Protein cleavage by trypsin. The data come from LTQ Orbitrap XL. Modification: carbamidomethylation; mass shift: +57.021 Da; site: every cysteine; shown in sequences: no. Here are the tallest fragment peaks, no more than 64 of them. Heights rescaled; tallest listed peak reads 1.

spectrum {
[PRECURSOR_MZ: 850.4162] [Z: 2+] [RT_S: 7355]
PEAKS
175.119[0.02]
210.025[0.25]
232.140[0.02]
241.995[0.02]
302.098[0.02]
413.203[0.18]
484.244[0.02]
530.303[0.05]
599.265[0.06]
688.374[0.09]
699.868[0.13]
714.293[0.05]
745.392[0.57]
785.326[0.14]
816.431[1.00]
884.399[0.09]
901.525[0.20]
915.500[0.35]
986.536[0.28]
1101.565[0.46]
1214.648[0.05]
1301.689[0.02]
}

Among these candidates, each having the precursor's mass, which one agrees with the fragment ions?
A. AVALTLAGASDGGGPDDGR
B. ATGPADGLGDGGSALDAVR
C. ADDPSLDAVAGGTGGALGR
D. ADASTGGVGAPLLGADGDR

C, i.e. ADDPSLDAVAGGTGGALGR.

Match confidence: confident, 99%
Peak identities: y1 at 175.12, y2 at 232.14, b3 at 302.10, int DPSL at 413.20, y6 at 530.30, b6 at 599.27, y8 at 688.37, y16++ at 699.87, b7 at 714.29, y9 at 745.39, b8 at 785.33, y10 at 816.43, b9 at 884.40, y11 at 915.50, y12 at 986.54, y13 at 1101.57, y14 at 1214.65, y15 at 1301.69